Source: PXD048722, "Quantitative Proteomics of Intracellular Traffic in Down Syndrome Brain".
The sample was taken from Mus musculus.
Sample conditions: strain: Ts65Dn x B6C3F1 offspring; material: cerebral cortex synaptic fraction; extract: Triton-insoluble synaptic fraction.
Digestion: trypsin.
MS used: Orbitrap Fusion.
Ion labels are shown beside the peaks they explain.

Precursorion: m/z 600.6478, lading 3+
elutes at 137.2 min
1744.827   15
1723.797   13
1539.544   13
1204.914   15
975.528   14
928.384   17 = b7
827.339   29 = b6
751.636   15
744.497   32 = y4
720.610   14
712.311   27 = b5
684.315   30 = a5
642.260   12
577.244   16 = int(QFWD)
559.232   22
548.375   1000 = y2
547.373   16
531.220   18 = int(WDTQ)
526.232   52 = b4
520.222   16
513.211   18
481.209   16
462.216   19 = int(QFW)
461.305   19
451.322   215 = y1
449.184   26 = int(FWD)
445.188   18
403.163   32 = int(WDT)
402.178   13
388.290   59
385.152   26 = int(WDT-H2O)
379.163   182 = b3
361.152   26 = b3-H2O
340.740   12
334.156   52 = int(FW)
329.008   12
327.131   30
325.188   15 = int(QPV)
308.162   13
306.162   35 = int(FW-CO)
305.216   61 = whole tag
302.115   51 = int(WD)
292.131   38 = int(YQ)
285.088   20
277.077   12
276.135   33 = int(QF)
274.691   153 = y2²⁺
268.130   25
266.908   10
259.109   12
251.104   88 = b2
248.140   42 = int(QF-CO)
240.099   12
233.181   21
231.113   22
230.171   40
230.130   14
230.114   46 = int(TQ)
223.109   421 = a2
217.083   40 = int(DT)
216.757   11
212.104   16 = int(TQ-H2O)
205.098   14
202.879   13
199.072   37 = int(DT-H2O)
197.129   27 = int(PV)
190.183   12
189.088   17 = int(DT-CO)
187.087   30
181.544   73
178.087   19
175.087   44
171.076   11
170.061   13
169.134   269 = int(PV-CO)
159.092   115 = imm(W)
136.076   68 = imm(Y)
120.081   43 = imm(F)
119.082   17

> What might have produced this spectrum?
SYQFWDTQPVPK[TMTpro]
Assignment confidence: 0.99

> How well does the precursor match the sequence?
Error +0.1 ppm vs. calculated m/z 600.6478.

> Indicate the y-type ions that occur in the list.
y1, y2 and y4.

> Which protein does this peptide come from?
Glycylpeptide N-tetradecanoyltransferase 1 (Nmt1, O70310), residues 116 to 127.